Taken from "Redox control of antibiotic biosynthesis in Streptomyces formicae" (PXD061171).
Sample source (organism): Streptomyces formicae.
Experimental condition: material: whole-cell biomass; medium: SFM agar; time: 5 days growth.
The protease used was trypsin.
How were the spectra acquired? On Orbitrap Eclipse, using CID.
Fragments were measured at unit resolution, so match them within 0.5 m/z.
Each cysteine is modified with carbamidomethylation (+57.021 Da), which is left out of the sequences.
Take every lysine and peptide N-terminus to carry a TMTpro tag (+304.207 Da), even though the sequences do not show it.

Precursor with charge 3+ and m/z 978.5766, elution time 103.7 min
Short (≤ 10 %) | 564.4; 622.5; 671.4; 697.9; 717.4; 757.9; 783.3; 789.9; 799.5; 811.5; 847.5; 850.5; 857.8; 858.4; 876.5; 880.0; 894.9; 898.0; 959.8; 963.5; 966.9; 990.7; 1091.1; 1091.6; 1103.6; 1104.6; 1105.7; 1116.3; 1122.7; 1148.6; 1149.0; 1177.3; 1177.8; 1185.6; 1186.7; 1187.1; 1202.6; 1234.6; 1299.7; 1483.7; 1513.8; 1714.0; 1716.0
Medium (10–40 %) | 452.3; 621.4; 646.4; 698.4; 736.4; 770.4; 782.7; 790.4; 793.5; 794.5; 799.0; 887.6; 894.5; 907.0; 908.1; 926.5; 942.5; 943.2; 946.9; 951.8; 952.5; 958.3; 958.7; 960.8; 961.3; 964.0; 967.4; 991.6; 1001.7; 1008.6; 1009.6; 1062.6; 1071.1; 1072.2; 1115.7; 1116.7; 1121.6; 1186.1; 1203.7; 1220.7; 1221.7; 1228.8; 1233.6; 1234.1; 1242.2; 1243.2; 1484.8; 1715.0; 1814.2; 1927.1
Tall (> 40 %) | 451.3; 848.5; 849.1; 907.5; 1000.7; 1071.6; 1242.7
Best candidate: LVEAGLIDPSLTTVVLNTGDGLK
Probability correct: 0.99
Alternative assignments: none
Molecular formula: C119[13C]14H227N27[15N]4O41 | Monoisotopic mass: 2932.6982 Da | Error: +3.3 ppm | From protein: Threonine synthase (KY5_3672c, A0A291QA70) | Residues: 380-402 | Organism: Streptomyces formicae | Stretches of unproven order: L1-E3, G5-L6, P9-S10, L11-T12, T13-V14
What each peak is: 451.3: y1; 1071.6: b18 2+; 848.5: b14-H2O 2+; 1000.7: b7; 907.5: b15 2+; 793.5: y5; 1115.7: b8; 1220.7: y9; 1001.7: b7 13C; 1008.6: y7; 1186.1: b21 2+; 452.3: y1 13C; 794.5: y5 13C; 958.7: y16-H2O 2+; 1121.6: y8; 894.5: y6; 991.6: y7-NH3; 1221.7: y9 13C; 736.4: y4; 1203.7: y9-NH3; 887.6: b6; 621.4: y3; 799.0: b13-H2O 2+; 964.0: b16 2+; 646.4: b3; 1242.2: b22 2+; 990.7: y7-H2O; 1103.6: y8-H2O; 697.9: b11-H2O 2+; 857.8: b14 2+; 876.5: y6-H2O; 1122.7: y8 13C; 898.0: b15-H2O 2+; 564.4: y2; 1513.8: b12; 1714.0: b14; 717.4: b4; 1202.6: y9-H2O; 1299.7: b10; 622.5: y3 13C